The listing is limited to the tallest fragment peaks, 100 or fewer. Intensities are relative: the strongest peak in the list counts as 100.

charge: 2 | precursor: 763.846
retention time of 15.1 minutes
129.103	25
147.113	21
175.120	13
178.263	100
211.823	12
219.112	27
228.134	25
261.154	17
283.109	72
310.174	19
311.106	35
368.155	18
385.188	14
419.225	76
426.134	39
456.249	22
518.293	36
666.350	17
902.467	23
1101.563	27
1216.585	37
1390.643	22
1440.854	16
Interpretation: M[Oxidation]YDAQQQQVGTNK
Confidence: very high, 99%
Other candidates: none in contention
Modified residues: oxidation on M1
Chemical formula: C62H99N19O24S
Monoisotopic mass: 1525.6831 Da
Matched intensity: 61%
Bonds covered: 7 of 12
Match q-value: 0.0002
Source protein: Prolow-density lipoprotein receptor-related protein 1 (Lrp1, Q91ZX7)
Taxon: Mus musculus
Observed mass: 1525.677 Da
Peak identities: y1-H2O at 129.103 | y1 at 147.113 | int(QV) at 228.134 | y2 at 261.154 | a2 at 283.109 | b2 at 311.106 | y4 at 419.225 | b3 at 426.134 | y5 at 518.293 | y8 at 902.467 | y10 at 1101.563 | y11 at 1216.585

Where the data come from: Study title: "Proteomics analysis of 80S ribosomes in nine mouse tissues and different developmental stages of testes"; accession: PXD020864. Source organism: Mus musculus. The sample: material: liver; time: adult; extract: 80S ribosome (monosome) proteins. For digestion, trypsin was used. Run on Orbitrap Fusion Lumos, fragmented with HCD.